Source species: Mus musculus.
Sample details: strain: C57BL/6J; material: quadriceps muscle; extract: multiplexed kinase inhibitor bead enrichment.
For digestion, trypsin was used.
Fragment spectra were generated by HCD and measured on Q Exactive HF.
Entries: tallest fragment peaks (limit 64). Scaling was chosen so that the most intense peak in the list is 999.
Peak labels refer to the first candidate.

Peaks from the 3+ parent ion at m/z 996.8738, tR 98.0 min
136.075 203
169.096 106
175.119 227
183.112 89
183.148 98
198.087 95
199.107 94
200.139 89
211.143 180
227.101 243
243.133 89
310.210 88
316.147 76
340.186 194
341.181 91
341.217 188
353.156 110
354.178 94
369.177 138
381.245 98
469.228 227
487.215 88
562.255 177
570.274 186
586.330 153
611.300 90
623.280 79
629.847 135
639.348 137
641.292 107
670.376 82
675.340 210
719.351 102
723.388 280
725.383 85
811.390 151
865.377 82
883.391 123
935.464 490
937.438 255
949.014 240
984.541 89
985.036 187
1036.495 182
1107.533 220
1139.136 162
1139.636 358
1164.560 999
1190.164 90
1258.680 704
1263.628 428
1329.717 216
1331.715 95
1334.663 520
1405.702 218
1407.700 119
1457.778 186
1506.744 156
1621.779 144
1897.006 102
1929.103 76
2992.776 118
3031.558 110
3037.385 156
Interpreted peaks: 175.119 (y1); 586.330 (y6); 723.388 (y7); 935.464 (y9); 1258.680 (y12); 629.847 (y12++); 1329.717 (y13); 1457.778 (y14); 1897.006 (y19); 949.014 (y19++); 984.541 (y20++); 1139.136 (y23++); 369.177 (b4); 611.300 (b6); 341.181 (a4); 310.210 (int PLV); 340.186 (int PEL); 381.245 (int PLVA); 469.228 (int PELE); 570.274 (int PELET); 985.036 (y20++ M+1); 1139.636 (y23++ M+1)
Top hit: AAPELETPLVAPATAVQAPLLPDHPATAAR, 90%
Modifications: none
Precursor mass error: -2.8 ppm
Bond coverage: 12 of 29
Protein: Proline rich basic protein 1 (Prob1, A0A087WR45)
Protein's organism: Mus musculus
Probably co-isolated: GTGGVDTAAVGAVFDISNADR, charge 2, m/z 996.98; its peaks: 487.215 (b6); 562.255 (y5); 675.340 (y6); 937.438 (y8); 1107.533 (y10); 1164.560 (y11); 1263.628 (y12); 1334.663 (y13); 1405.702 (y14); 1506.744 (y15); 1621.779 (y16)